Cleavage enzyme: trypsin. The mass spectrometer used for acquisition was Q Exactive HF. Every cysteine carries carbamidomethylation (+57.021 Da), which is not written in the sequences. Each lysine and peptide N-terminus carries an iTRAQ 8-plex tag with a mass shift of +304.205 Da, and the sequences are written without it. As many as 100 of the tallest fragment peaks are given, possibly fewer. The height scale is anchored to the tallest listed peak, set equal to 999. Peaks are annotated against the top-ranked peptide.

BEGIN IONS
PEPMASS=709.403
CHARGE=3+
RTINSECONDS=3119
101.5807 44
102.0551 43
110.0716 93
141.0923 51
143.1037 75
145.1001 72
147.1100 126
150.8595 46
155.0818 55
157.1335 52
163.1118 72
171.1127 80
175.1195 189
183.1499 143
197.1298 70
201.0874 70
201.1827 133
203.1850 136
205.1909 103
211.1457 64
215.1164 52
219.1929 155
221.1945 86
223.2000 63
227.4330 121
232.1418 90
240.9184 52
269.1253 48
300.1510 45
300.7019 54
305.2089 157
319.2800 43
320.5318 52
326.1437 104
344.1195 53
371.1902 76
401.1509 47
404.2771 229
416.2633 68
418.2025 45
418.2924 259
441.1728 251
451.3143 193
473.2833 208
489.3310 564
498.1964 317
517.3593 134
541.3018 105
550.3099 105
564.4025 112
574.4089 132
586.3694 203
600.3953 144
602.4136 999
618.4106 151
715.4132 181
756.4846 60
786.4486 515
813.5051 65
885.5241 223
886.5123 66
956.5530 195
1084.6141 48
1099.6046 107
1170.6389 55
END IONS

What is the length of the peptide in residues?
Peptide length = 21 residues.

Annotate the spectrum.
- 175.1195: y1 +R
- 232.1418: y2 +G
- 416.2633: y4 +AL
- 473.2833: y5 +G
- 586.3694: y6 +I
- 715.4132: y7 +E
- 786.4486: y8 +A
- 885.5241: y9 +V
- 956.5530: y10 +A
- 1084.6141: y12 +GA
- 418.2924: b1 +L
- 489.3310: b2 +A
- 602.4136: b3 +L
- 756.4846: b5 +PG
- 813.5051: b6 +G
- 1099.6046: b10
- 1170.6389: b11 +A
- 215.1164: y2-NH3
- 155.0818: internal PG
- 171.1127: internal AV
- 183.1499: internal LP-CO
- 201.0874: internal AE
- 211.1457: internal LP
- 269.1253: internal PGGG
- 326.1437: internal PGGGG
- 371.1902: internal AVAE
- 441.1728: internal PGGGGD
- 102.0551: imm(E)

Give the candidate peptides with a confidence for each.
LALPGGGGDGAAVAEIGALGR (secure, 99%)

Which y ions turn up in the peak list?
y1, y2, y4, y5, y6, y7, y8, y9, y10 and y12.